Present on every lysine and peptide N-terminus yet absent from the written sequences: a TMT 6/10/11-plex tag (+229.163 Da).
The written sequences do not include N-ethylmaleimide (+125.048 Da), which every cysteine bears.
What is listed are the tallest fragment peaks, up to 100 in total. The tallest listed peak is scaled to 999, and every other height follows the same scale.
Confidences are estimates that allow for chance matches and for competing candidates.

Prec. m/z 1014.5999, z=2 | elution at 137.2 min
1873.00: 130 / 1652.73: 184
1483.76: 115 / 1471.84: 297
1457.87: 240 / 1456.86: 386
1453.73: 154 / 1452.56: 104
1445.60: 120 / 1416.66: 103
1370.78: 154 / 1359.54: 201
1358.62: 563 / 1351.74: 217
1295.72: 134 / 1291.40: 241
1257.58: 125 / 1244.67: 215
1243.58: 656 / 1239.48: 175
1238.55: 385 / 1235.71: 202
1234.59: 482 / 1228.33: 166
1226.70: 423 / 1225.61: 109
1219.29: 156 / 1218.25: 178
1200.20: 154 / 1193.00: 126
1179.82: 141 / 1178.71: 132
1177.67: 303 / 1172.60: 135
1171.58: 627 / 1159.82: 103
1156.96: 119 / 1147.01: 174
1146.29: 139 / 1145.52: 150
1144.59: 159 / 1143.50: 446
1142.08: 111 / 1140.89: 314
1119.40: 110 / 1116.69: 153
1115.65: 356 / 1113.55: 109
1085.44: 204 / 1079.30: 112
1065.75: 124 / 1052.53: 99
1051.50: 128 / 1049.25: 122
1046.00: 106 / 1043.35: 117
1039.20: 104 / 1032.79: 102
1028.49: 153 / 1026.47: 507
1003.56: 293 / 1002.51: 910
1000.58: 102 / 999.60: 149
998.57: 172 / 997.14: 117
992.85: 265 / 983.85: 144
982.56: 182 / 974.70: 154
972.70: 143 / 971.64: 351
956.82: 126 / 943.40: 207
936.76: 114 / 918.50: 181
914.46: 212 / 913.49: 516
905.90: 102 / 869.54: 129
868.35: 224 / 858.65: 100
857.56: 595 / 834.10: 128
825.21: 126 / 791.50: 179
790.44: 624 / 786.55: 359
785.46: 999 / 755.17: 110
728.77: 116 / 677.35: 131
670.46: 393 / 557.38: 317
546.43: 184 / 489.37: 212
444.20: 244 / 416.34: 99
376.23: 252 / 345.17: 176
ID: DVIIDQLPDLMGLK [confident]
Modifications: only the fixed ones; Mass error: +5.4 ppm; Matched intensity: 46%; Cleavages seen: 12 of 13; Source protein: Low-density lipoprotein receptor-related protein 5 (Lrp5, Q91VN0); Measured neutral mass: 2027.185 Da; Residues whose order the peaks leave open: P8-D9
Ion assignments: 345.17 (b(1)); 376.23 (y(1)); 444.20 (b(2)); 489.37 (y(2)); 546.43 (y(3)); 557.38 (b(3)); 670.46 (b(4)); 677.35 (y(4)); 785.46 (b(5)); 786.55 (b(5) M+1); 790.44 (y(5)); 791.50 (y(5) M+1); 913.49 (b(6)); 914.46 (b(6) M+1); 998.57 (a(7)); 1002.51 (y(7)); 1003.56 (y(7) M+1); 1026.47 (b(7)); 1115.65 (y(8)); 1116.69 (y(8) M+1); 1226.70 (y(9)-NH3); 1238.55 (b(9)); 1239.48 (b(9) M+1); 1243.58 (y(9)); 1244.67 (y(9) M+1); 1351.74 (b(10)); 1358.62 (y(10)); 1359.54 (y(10) M+1); 1471.84 (y(11)); 1652.73 (b(13))

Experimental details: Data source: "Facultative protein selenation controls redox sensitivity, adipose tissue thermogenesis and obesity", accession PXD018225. The sample under study is from Mus musculus. Protease: trypsin. Fragmentation by CID; spectra measured on LTQ Orbitrap Velos. Fragment tolerance: 0.5 m/z.